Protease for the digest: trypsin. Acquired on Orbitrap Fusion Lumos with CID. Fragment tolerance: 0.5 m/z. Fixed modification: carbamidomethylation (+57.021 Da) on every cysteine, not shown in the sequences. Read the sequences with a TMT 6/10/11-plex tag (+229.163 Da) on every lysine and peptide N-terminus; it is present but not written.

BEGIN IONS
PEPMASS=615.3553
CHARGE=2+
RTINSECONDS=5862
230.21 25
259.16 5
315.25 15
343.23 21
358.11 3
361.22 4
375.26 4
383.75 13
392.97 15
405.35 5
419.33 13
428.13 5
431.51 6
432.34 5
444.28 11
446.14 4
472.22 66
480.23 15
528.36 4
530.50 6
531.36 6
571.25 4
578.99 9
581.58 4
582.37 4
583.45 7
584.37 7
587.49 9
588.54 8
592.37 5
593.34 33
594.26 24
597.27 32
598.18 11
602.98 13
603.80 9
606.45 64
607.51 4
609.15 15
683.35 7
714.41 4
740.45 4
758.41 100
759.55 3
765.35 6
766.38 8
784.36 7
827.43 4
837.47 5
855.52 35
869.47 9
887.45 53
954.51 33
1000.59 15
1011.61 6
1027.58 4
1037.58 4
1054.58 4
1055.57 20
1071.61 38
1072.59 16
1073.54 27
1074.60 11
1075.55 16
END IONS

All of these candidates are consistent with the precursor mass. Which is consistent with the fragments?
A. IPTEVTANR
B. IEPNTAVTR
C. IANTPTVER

B
Looking at matched b and y ions, we get 4 for A, 12 for B and 6 for C.

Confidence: 99%
Fragment annotation: 758.41: y7+; 472.22: b2+; 606.45: precursor-H2O++; 887.45: y8+; 855.52: b6+; 954.51: b7+; 343.23: b1+; 1055.57: b8+; 315.25: a1+; 444.28: a2+; 869.47: y8-H2O+; 766.38: b5-H2O+; 784.36: b5+; 683.35: b4+; 259.16: y2-NH3+; 837.47: b6-H2O+; 827.43: a6+; 1037.58: b8-H2O+; 1027.58: a8+; 375.26: y3+; 740.45: y7-H2O+; 358.11: y3-NH3+; 759.55: y7+ 13C